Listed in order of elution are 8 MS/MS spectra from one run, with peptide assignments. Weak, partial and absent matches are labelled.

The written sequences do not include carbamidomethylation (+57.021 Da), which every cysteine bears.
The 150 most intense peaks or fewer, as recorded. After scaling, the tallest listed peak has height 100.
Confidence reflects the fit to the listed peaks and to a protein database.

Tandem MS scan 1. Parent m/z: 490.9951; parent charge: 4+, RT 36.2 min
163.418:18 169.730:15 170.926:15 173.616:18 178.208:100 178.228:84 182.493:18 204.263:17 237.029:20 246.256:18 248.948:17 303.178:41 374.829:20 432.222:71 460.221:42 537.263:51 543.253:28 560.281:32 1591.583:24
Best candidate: PK[+114.0429]AQHQDPGLGGTQEGAR
Match probability: 0.90
Modified residues: a diglycine remnant of ubiquitin on K2; Theoretical neutral mass: 1959.9511 Da; Cleavages seen: 5 of 17; Stretches of unproven order: P1-D7, P8-G9, L10-T13, G16-R18
Peak annotations:
y3 303.178
y4 432.222
b7 2+ 460.221
b9 2+ 537.263
y5-NH3 543.253
y5 560.281

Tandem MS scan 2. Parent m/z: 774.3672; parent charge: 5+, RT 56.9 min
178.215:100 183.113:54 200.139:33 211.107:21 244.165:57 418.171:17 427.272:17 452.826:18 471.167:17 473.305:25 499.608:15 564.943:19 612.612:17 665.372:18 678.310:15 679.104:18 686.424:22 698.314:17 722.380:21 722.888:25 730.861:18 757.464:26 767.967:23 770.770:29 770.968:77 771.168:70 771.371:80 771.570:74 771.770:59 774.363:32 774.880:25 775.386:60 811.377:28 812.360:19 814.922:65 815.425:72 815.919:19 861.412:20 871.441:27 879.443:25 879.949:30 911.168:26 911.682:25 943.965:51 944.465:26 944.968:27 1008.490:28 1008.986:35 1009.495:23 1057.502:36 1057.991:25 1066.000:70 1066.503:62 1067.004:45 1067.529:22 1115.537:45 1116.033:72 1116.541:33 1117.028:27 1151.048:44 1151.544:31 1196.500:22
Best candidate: QVDGDNSHVEMK[+114.0429]LAVDEEENADNNTK[+114.0429]ANVTKPK
Match probability: 0.35
Peak annotations:
a2 200.139
b2-NH3 211.107
y2 244.165
b8-H2O 2+ 418.171
y4 473.305
y6 686.424
y12 2+ 722.380
y12 2+ 13C 722.888
y7 757.464
parent-H2O 5+ 770.770
parent-NH3 5+ 770.968
parent-NH3 5+ 13C 771.168
parent-NH3 5+ 13C2 771.371
parent-NH3 5+ 13C3 771.570
parent 5+ 774.363
b14-NH3 2+ 811.377
y14 2+ 814.922
y14 2+ 13C 815.425
y15 2+ 879.443
y15 2+ 13C 879.949
y16 2+ 943.965
y16 2+ 13C 944.465
y16 2+ 13C2 944.968
y17 2+ 1008.490
y17 2+ 13C 1008.986
y17 2+ 13C2 1009.495
y18-NH3 2+ 1057.502
y18 2+ 1066.000
y18 2+ 13C 1066.503
y18 2+ 13C2 1067.004
y19 2+ 1115.537
y19 2+ 13C 1116.033
y19 2+ 13C2 1116.541
y20 2+ 1151.048
y20 2+ 13C 1151.544

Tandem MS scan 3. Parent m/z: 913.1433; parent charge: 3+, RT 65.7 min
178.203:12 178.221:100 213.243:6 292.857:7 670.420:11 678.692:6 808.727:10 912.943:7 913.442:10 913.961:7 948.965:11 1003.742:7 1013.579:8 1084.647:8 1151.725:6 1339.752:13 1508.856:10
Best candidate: GDK[+114.0429]ADK[+114.0429]ASASAPAPASATEILLTPAR
Match probability: 0.25
Peak annotations:
y6 670.420
y9 1013.579
y10 1084.647
y13 1339.752

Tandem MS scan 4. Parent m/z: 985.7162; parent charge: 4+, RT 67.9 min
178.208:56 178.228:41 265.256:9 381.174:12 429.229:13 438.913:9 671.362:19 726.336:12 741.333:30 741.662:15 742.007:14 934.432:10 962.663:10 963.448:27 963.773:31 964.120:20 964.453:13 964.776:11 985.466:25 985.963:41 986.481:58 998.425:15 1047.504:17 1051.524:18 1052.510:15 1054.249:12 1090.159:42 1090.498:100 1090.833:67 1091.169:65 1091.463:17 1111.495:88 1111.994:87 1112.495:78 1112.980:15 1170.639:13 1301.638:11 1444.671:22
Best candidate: LLDSLEPPGEPGPSTNIPENDTVDGREEK[+114.0429]SASDSSGK as its M+1 isotope
Match probability: 0.55
Peak annotations:
b4 429.229
b6 671.362
y13 2+ 726.336
y20 3+ 741.333
y20 3+ 13C 741.662
y27 3+ 963.448
parent 4+ 985.466
b10 1051.524
y31 3+ 1090.159
y31 3+ 13C 1090.498
y31 3+ 13C2 1090.833
y31 3+ 13C3 1091.169
y20 2+ 1111.495
y20 2+ 13C 1111.994
y20 2+ 13C2 1112.495
y27 2+ 1444.671

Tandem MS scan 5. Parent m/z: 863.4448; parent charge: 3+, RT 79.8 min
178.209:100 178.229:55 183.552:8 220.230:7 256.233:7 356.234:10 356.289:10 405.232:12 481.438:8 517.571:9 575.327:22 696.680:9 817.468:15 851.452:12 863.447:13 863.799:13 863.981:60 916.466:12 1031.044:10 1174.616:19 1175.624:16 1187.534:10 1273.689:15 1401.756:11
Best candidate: GLDK[+114.0429]VMETQAQVDELK[+114.0429]GIMVR
Match probability: 0.35
Peak annotations:
y3 405.232
y5 575.327
y6 817.468
y14 2+ 851.452
parent 3+ 863.447
y17 2+ 1031.044
y9 1174.616
y9 13C 1175.624
y10 1273.689
y11 1401.756

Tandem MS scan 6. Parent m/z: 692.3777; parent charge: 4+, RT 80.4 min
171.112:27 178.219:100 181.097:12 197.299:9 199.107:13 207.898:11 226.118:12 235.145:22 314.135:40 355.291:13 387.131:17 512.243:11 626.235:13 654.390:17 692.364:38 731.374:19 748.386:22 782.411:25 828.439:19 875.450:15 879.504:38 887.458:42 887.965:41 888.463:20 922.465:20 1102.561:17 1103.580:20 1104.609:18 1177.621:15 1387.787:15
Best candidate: TLRPSVPQIPECPICGK[+114.0429]PFLTLK as its M+1 isotope
Match probability: 0.35
Alternatives: TLRPSVPQIPECPICGKPFLTLK[+114.0429] as its M+1 isotope (0.25)
Peak annotations for the leading candidate:
int. PEC 387.131
b6 654.390
b8 879.504
y14 2+ 887.458
y14 2+ 13C 887.965
y14 2+ 13C2 888.463
y9 1177.621
y11 1387.787

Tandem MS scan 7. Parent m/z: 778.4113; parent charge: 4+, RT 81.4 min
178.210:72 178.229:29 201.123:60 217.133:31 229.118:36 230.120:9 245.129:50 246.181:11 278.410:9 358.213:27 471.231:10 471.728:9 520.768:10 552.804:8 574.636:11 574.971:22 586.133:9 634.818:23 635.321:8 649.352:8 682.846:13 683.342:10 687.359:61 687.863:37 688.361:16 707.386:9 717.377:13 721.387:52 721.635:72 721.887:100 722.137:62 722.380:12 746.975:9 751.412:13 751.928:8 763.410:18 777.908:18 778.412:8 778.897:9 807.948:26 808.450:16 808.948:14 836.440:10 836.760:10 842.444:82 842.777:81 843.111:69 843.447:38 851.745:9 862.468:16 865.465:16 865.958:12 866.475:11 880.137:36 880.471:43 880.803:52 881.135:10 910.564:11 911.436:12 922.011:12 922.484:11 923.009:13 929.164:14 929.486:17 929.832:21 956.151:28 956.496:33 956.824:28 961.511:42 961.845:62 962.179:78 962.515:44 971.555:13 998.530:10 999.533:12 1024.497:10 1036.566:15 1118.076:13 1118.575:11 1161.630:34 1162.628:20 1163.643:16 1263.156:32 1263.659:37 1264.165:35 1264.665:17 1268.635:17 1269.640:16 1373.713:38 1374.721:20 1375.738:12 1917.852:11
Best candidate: VEPFLPGHYEVLDLKPN[+0.9840]GK[+114.0429]VASVEMVK
Match probability: 0.90
Modified residues: deamidation on N17 and a diglycine remnant of ubiquitin on K19; Theoretical neutral mass: 3109.6158 Da; Cleavages seen: 16 of 26; Stretches of unproven order: V1-E2, P6-Y9, P16-N17, A21-M25, V26-K27
Peak annotations:
a2 201.123
int. PF-CO 217.133
b2 229.118
b2 13C 230.120
int. PF 245.129
y2 246.181
int. PFL 358.213
b9 2+ 520.768
y9 2+ 552.804
b11 2+ 634.818
b11 2+ 13C 635.321
int. PFLPGH 649.352
y12 2+ 687.359
y12 2+ 13C 687.863
y12 2+ 13C2 688.361
y25 4+ 721.387
y25 4+ 13C 721.635
y25 4+ 13C2 721.887
y25 4+ 13C3 722.137
b7-H2O 722.380
y13 2+ 751.412
y7 763.410
parent 4+ 778.412
y14 2+ 807.948
y14 2+ 13C 808.450
y14 2+ 13C2 808.948
y22 3+ 842.444
y22 3+ 13C 842.777
y22 3+ 13C2 843.111
y22 3+ 13C3 843.447
y8 862.468
y15 2+ 865.465
y23 3+ 880.137
y23 3+ 13C 880.471
y23 3+ 13C2 880.803
y23 3+ 13C3 881.135
y16 2+ 922.011
y24 3+ 929.164
y25 3+ 961.511
y25 3+ 13C 961.845
y25 3+ 13C2 962.179
y25 3+ 13C3 962.515
y17 2+ 971.555
y10 1161.630
y10 13C 1162.628
y22 2+ 1263.156
y22 2+ 13C 1263.659
y22 2+ 13C2 1264.165
y22 2+ 13C3 1264.665
b11 1268.635
b11 13C 1269.640
y12 1373.713
y12 13C 1374.721

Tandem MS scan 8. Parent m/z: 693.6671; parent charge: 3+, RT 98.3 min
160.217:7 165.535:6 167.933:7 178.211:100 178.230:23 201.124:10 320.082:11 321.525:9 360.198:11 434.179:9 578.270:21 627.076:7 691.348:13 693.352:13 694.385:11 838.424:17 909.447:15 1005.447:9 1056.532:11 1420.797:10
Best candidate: LSASSLTM[+15.9949]ESFAFLW[+31.9898]AGGR
Match probability: 0.40
Peak annotations:
b2 201.124
y4 360.198
y5 578.270
y6 691.348
y7 838.424
y8 909.447
b10-H2O 1005.447
y9 1056.532

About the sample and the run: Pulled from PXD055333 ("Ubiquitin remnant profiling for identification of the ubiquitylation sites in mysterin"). Species of origin: Homo sapiens. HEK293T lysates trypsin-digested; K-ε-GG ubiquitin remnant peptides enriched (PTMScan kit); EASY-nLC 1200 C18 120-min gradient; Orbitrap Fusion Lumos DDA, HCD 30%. Sample details: strain: HEK293T; material: cells; extract: K-ε-GG ubiquitin remnant peptide enrichment. Cleavage enzyme: trypsin. The fragmentation method was HCD, and the measurements were made on Orbitrap Fusion Lumos.